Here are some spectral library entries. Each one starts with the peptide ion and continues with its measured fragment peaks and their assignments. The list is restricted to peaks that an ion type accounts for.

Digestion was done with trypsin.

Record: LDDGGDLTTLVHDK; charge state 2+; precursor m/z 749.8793
110.07;38 <Imm-H> / 129.10;100 <y1-H2O> / 147.11;38 <y1> / 201.12;46 <a2> / 229.12;55 <b2> / 262.14;28 <y2> / 399.20;89 <y3> / 498.27;39 <y4> / 611.34;25 <y5> / 712.39;64 <y6> /
813.45;84 <y7> / 926.52;54 <y8> / 1041.55;37 <y9> / 1098.57;44 <y10> / 1155.59;48 <y11> / 1270.63;48 <y12> / 1385.66;30 <y13>
Match probability: 0.90

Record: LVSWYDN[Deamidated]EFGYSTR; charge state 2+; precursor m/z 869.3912
120.08;5 <Imm-F> / 136.08;16 <Imm-Y> / 159.09;39 <Imm-W> / 175.12;8 <y1> / 185.16;65 <a2> / 213.16;36 <b2> / 246.12;33 <SW-CO internal> / 256.11;3 <SW-H2O internal> / 274.12;38 <SW internal> / 282.18;8 <b3-H2O> /
300.19;15 <b3> / 322.15;7 <WY-CO internal> / 350.15;3 <WY internal> / 363.20;14 <y3> / 437.18;7 <SWY internal> / 465.18;3 <WYD internal> / 468.26;8 <b4-H2O> / 526.26;7 <y4> / 552.21;3 <SWYD internal> / 583.28;23 <y5> /
730.35;46 <y6> / 841.38;5 <y7-H2O> / 859.39;52 <y7> / 956.41;7 <y8-H2O> / 974.42;67 <y8> / 1071.43;8 <y9-H2O> / 1089.45;89 <y9> / 1234.50;6 <y10-H2O> / 1252.51;100 <y10> / 1438.60;19 <y11> /
1507.63;5 <y12-H2O>
Match probability: 0.99

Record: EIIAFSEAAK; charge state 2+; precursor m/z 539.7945
102.06;30 <a1> / 120.08;100 <Imm-F> / 215.14;82 <a2> / 218.15;19 <y2> / 289.19;14 <y3> / 359.16;9 <SEAA internal> / 505.26;27 <y5> / 652.33;47 <y6> / 723.37;82 <y7> / 836.45;47 <y8>
Match probability: 0.99

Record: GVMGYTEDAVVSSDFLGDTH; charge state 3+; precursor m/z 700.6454
104.05;22 <Imm-M> / 110.07;36 <Imm-H> / 120.08;76 <Imm-F> / 129.10;100 <a2> / 136.08;54 <Imm-Y> / 156.08;62 <y1> / 187.11;15 <VS internal> / 239.12;12 <y2-H2O> / 257.13;51 <y2> / 372.16;10 <y3> /
411.16;10 <y4-H2O> / 429.18;62 <y4> / 542.26;35 <y5> / 581.28;33 <a6> / 609.27;24 <b6> / 689.33;29 <y6> / 804.35;24 <y7> / 891.38;22 <y8> / 924.38;18 <b9> / 978.41;52 <y9> /
1077.49;17 <y10>
Match probability: 0.99

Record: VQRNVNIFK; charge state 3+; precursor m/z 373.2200
120.08;100 <Imm-F> / 147.11;75 <y1> / 228.13;10 <b2> / 294.18;47 <y2> / 384.24;6 <b3> / 470.28;18 <a4> / 484.27;7 <RNVN internal> / 498.28;7 <b4> / 498.28;40 <QRNV internal> / 521.31;11 <y4> /
597.35;17 <b5> / 711.40;14 <b6> / 890.52;14 <y7> / 1001.55;32 <y8-NH3> / 1018.58;47 <y8>
Match probability: 0.99

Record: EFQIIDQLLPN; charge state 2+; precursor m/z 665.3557
101.07;7 <Imm-Q> / 120.08;3 <Imm-F> / 133.06;7 <y1> / 199.18;1 <II-CO internal> / 213.09;11 <y2-NH3> / 227.18;2 <II internal> / 230.11;100 <y2> / 244.09;5 <DQ internal> / 249.12;3 <a2> / 259.11;2 <b2-H2O> /
276.13;4 <FQ internal> / 343.20;4 <y3> / 357.18;9 <IDQ internal> / 387.17;14 <b3-H2O> / 405.18;13 <b3> / 470.26;7 <QIID internal> / 500.25;7 <b4-H2O> / 518.26;11 <b4> / 613.33;4 <b5-H2O> / 631.35;6 <b5> /
728.36;2 <b6-H2O> / 746.37;3 <b6> / 874.43;9 <b7> / 969.50;3 <b8-H2O> / 987.51;6 <b8>
Match probability: 0.99